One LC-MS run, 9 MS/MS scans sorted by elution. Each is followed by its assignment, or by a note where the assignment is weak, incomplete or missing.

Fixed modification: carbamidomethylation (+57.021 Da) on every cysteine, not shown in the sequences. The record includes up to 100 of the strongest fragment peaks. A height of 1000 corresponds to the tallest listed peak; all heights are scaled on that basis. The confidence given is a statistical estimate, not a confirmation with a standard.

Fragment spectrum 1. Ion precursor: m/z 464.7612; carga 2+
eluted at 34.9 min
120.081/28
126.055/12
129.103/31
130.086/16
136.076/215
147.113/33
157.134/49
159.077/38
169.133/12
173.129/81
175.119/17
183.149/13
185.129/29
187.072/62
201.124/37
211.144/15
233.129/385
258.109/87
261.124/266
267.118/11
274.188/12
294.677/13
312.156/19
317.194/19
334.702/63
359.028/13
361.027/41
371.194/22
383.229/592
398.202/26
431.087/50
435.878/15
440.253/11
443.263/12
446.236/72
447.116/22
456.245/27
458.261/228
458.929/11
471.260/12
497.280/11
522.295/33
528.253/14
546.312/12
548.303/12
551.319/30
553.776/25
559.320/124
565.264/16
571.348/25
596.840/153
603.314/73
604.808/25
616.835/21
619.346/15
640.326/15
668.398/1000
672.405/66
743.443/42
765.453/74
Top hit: YPPLPVDK, 99%
Intensity explained: 69%
Matched peaks: 668.398 y6; 383.229 y7++; 233.129 a2; 261.124 b2; 458.261 y4; 136.076 Y immonium; 765.453 y7; 334.702 y6++; 147.113 y1; 522.295 int PLPVD; 129.103 y1-H2O; 456.245 prec-NH3++; 571.348 y5; 312.156 int PVD; 130.086 y1-NH3; 619.346 int PPLPVD; 211.144 int PL; 183.149 int PL-CO; 443.263 a4; 471.260 b4; 440.253 y4-H2O

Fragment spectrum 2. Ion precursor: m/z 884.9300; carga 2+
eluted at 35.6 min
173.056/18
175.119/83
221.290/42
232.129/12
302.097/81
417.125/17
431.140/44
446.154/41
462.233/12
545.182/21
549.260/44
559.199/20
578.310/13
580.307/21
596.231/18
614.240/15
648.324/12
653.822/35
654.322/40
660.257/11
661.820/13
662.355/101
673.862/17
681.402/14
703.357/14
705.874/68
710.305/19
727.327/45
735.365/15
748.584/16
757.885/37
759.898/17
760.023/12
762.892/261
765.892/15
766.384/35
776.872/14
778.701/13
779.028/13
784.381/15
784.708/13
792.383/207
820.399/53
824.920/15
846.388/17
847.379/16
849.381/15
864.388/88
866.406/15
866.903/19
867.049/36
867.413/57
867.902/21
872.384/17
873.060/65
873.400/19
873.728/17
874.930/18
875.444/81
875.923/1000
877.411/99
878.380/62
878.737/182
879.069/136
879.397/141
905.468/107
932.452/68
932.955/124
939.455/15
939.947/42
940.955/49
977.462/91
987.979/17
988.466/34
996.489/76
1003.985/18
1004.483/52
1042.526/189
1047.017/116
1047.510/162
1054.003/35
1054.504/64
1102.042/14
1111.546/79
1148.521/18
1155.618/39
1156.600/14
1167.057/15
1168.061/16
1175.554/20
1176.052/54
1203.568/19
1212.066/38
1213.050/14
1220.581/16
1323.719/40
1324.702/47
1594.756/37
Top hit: EN[+0.9840]NSPALHIGSVSATDR, 95%; ENN[+0.9840]SPALHIGSVSATDR, 5%
Intensity explained: 49%
Matched peaks for the first candidate: 875.923 prec-H2O++; 762.892 y15++; 792.383 y8; 1042.526 y10; 905.468 y9; 662.355 y13++; 977.462 b9; 864.388 b8; 175.119 y1; 705.874 y14++; 820.399 y16++; 727.327 b7; 549.260 y5; 446.154 b4; 654.322 b13++; 1323.719 y13; 1155.618 y11; 1594.756 b16; 1203.568 b12-NH3; 710.305 b7-NH3; 596.231 b6-H2O; 846.388 b8-H2O; 1220.581 b12; 614.240 b6; 735.365 y7; 578.310 y11++; 648.324 y6; 462.233 y4

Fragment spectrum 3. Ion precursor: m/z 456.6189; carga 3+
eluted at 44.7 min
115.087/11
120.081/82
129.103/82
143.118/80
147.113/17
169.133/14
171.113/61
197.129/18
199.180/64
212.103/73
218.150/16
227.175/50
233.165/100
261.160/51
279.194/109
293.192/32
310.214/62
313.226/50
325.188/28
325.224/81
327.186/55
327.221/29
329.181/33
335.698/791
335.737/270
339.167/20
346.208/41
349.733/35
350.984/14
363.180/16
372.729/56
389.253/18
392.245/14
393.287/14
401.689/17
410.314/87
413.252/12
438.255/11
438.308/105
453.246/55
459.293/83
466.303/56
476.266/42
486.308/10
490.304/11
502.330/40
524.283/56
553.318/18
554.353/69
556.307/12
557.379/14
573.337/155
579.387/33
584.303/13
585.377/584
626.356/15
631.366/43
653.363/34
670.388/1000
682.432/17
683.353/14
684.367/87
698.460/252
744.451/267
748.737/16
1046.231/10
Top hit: FLKPVIPNIQAK, 99%
Intensity explained: 71%
Matched peaks: 670.388 y6; 335.698 y6++; 585.377 b5; 698.460 b6; 573.337 y5; 438.308 int LKPV; 233.165 a2; 459.293 y4; 129.103 y1-H2O; 120.081 F immonium; 325.224 int KPV; 212.103 int PN; 554.353 y10++; 310.214 int PVI; 524.283 int PNIQA; 453.246 int PNIQ; 327.186 y6-NH3++; 261.160 b2; 346.208 y3; 349.733 b6++; 653.363 y6-NH3; 329.181 y3-NH3; 293.192 b5++; 325.188 int IPN; 197.129 int PV; 389.253 b3; 147.113 y1; 218.150 y2; 169.133 int PV-CO; 557.379 a5; 556.307 y5-NH3; 490.304 y9++; 486.308 b4

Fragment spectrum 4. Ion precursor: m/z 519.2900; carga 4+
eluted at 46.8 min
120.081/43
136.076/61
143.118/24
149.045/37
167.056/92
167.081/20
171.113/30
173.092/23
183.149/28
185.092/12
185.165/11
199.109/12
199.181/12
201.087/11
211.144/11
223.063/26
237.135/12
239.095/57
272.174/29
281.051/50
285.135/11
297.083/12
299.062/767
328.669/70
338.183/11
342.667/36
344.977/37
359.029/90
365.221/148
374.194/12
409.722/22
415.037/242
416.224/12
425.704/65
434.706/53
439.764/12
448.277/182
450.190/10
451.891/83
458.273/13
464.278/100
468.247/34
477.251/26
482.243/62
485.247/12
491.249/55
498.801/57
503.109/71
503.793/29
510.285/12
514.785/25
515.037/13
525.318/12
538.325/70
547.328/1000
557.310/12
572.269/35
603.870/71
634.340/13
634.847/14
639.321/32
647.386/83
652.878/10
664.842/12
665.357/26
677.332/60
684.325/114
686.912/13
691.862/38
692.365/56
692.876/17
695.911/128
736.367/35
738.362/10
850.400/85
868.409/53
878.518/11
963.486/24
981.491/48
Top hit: VHHFYPSLPTPLLRPSGR, 99%
Intensity explained: 55%
Matched peaks: 547.328 y10++; 448.277 y8++; 365.221 y10+++; 695.911 y13++; 684.325 b5; 464.278 y13+++; 850.400 b7-H2O; 647.386 y12++; 603.870 y11++; 538.325 y10-H2O++; 425.704 b7-H2O++; 482.243 b8-H2O++; 136.076 Y immonium; 498.801 y9++; 491.249 b8++; 434.706 b7++; 868.409 b7; 981.491 b8; 120.081 F immonium; 342.667 b5++; 171.113 int PT-CO; 183.149 int LP-CO; 514.785 prec-H2O++++; 963.486 b8-H2O; 167.081 int PS-H2O; 515.037 prec-NH3++++; 686.912 y13-H2O++; 199.109 int PT; 374.194 b3; 237.135 b2; 439.764 y8-NH3++; 416.224 y4; 185.092 int PS; 285.135 int HF; 211.144 int LP; 878.518 y8-NH3

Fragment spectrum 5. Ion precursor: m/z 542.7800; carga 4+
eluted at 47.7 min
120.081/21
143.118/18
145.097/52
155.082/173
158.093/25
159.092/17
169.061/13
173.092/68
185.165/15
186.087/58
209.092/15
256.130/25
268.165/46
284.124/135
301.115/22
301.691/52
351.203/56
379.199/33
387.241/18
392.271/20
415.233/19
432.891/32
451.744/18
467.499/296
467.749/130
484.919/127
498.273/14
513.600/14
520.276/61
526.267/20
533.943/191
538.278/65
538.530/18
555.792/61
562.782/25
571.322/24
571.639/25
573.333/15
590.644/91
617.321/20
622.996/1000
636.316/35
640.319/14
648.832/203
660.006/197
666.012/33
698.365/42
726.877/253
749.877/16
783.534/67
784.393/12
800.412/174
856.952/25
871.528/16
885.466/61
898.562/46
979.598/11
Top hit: ATEPGLFGVWAHNGEVRTAR, 99%
Intensity explained: 82%
Matched peaks: 622.996 y17+++; 467.499 y17++++; 726.877 y13++; 648.832 y11++; 533.943 y14+++; 800.412 y14++; 155.082 b2-H2O; 284.124 b3-H2O; 467.749 y17++++ isotope; 484.919 y13+++; 590.644 y16+++; 173.092 b2; 538.278 prec-H2O++++; 885.466 y16++; 520.276 y9++; 555.792 y10++; 301.691 y5++; 145.097 a2; 268.165 int PGL; 698.365 y12++; 666.012 y18+++; 432.891 y11+++; 158.093 y1-NH3; 571.639 y15+++; 856.952 y15++; 571.322 int PGLFGV; 301.115 int NGE; 120.081 F immonium; 415.233 int PGLF; 451.744 y8++; 538.530 prec-H2O++++ isotope; 159.092 W immonium; 640.319 y11-NH3++

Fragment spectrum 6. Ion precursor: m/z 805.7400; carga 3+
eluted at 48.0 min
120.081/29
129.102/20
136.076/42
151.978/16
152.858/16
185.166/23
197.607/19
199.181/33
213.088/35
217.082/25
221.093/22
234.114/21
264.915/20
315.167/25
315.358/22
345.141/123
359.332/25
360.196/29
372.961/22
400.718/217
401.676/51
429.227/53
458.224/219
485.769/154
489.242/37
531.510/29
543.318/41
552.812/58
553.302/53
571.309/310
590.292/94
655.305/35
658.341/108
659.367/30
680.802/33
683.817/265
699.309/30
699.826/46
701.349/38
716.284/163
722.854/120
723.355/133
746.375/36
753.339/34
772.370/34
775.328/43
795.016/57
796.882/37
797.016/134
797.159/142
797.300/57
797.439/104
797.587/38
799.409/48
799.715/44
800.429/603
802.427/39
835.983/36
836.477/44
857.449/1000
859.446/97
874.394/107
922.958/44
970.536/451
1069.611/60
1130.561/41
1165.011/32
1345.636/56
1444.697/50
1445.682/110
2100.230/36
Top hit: SEQLLSTQGDASQVIGPLTEGQR with an M+1 precursor, 55%; SEQLLSTQ[+0.9840]GDASQVIGPLTEGQR, 20%; SEQLLSTQGDASQ[+0.9840]VIGPLTEGQR, 15%
Matched peaks for the first candidate: 857.449 y8; 800.429 y7; 970.536 y9; 571.309 b5; 458.224 b4; 400.718 y7++; 485.769 y9++; 345.141 b3; 658.341 b6; 590.292 y5; 1069.611 y10; 1345.636 b13; 429.227 y8++; 553.302 b5-H2O; 1444.697 b14; 799.409 prec-H2O+++; 543.318 a5; 489.242 y4; 360.196 y3; 217.082 b2; 315.167 int SQV

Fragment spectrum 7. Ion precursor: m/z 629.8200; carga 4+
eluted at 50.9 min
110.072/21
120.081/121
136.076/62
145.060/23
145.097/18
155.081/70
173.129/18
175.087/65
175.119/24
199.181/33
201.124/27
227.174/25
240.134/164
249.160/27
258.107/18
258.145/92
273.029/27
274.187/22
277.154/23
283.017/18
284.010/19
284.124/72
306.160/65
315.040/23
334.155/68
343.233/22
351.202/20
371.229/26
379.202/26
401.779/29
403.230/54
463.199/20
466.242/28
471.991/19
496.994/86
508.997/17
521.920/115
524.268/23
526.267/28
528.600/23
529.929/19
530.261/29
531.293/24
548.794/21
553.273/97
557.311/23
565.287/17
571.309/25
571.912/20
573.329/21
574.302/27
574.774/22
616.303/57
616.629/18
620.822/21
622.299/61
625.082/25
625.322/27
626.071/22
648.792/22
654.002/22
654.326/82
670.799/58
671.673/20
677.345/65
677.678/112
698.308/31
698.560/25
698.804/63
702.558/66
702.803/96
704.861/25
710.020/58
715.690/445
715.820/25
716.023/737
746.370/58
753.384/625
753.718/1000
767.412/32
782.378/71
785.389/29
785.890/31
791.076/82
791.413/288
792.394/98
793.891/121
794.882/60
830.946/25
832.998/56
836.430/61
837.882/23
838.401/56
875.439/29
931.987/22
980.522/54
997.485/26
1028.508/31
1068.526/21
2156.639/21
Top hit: GSILDAMRPQQ[+0.9840]LHATEITSSGFR, 50%; GSILDAMRPQ[+0.9840]QLHATEITSSGFR, 40%; GSILDAMRPQQLHATEITSSGFR with an M+1 precursor, 5%
Matched peaks for the first candidate: 753.718 y20+++; 716.023 y19+++; 791.413 y21+++; 240.134 b3-H2O; 120.081 F immonium; 677.678 y18+++; 553.273 y5; 258.145 b3; 654.326 y6; 199.181 int IL-CO; 767.412 y7; 875.439 b16++; 466.242 y4; 526.267 b10-H2O++; 201.124 int SI; 625.322 prec-H2O++++; 371.229 b4; 379.202 y3; 997.485 y9; 227.174 int IL; 175.119 y1; 145.060 b2; 343.233 a4; 654.002 y17+++; 931.987 b17++; 1068.526 y10; 110.072 H immonium; 258.107 int QQ[+0.9840]; 173.129 int SI-CO

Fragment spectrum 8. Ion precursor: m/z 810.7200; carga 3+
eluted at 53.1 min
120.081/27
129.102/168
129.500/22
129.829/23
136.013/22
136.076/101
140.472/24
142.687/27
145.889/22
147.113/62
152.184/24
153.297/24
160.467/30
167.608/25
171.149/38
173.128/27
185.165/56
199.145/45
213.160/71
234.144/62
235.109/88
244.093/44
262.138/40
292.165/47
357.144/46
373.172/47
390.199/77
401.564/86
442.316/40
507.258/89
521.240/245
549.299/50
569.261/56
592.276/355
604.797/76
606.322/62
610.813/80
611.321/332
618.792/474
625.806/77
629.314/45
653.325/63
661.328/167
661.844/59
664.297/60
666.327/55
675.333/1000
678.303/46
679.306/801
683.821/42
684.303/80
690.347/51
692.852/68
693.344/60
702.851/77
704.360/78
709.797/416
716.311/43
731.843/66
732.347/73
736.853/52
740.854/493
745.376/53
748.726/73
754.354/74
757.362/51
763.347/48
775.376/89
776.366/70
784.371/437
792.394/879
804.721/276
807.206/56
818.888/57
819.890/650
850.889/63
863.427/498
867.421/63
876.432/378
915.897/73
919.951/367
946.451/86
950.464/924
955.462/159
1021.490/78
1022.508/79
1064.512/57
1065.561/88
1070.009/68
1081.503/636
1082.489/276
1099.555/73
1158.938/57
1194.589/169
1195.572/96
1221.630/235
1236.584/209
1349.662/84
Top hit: YKENEKDTEVLMSALSAMQDK, 99%
Intensity explained: 70%
Matched peaks: 675.333 b11++; 950.464 y9; 792.394 b6; 679.306 y6; 819.890 b14++; 1081.503 y10; 863.427 y8; 740.854 b12++; 618.792 b10++; 784.371 b13++; 876.432 b15++; 919.951 b16++; 592.276 y5; 804.721 prec-H2O+++; 521.240 y4; 1236.584 b10; 1194.589 y11; 129.102 y1-H2O; 955.462 b17++; 136.076 Y immonium; 946.451 b17-H2O++; 1349.662 b11; 702.851 y13-H2O++; 390.199 y3; 732.347 b12-NH3++; 213.160 int VL; 1070.009 y19++; 731.843 b12-H2O++; 867.421 b15-H2O++; 147.113 y1; 664.297 b5; 185.165 int VL-CO; 569.261 b9++; 666.327 b11-H2O++; 292.165 b2; 373.172 y3-NH3; 244.093 int EN; 262.138 y2

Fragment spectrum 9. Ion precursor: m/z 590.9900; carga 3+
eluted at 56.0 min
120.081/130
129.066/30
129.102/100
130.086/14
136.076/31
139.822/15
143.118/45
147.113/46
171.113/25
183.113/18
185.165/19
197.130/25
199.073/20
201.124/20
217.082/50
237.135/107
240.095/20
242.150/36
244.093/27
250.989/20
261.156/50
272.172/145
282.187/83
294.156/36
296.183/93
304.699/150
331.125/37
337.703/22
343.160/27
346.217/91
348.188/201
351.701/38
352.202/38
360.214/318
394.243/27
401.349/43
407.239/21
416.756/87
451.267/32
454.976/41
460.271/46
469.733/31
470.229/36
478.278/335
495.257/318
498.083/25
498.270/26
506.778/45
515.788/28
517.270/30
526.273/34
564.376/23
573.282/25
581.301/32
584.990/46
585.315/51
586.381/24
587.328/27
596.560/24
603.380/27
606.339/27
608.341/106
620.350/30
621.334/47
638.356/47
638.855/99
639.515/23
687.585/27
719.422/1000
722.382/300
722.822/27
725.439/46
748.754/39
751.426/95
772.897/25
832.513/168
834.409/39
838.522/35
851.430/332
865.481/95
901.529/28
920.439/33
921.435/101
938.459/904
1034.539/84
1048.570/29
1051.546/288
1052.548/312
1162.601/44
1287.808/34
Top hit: VHGLALQISENLFSNK with an M+1 precursor, 90%
Intensity explained: 77%
Matched peaks: 719.422 b7; 938.459 y8; 478.278 b5; 851.430 y7; 360.214 b7++; 495.257 y4; 1052.548 y9 isotope; 722.382 y6; 1051.546 y9; 348.188 y3; 832.513 b8; 120.081 F immonium; 237.135 b2; 608.341 y5; 921.435 y8-NH3; 129.102 y1-H2O; 638.855 b12++ isotope; 296.183 b6++; 416.756 b8++; 217.082 int SE; 261.156 y2; 638.356 b12++; 460.271 b9++; 147.113 y1; 143.118 int GL-CO; 834.409 y7-NH3; 352.202 b7-NH3++ isotope; 351.701 b7-NH3++; 331.125 int SEN; 294.156 b3; 242.150 int LQ; 526.273 y9++; 920.439 y8-H2O; 581.301 y10-H2O++; 451.267 b9-H2O++; 469.733 y8++; 517.270 y9-H2O++; 1048.570 b10; 515.788 b10-H2O++; 901.529 b9-H2O; 244.093 int EN; 171.113 int GL; 407.239 b4; 201.124 int IS; 199.073 int SE-H2O; 183.113 int IS-H2O; 130.086 y1-NH3

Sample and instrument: organism=Homo sapiens. Digestion protease: trypsin. The experiment used HCD for fragmentation.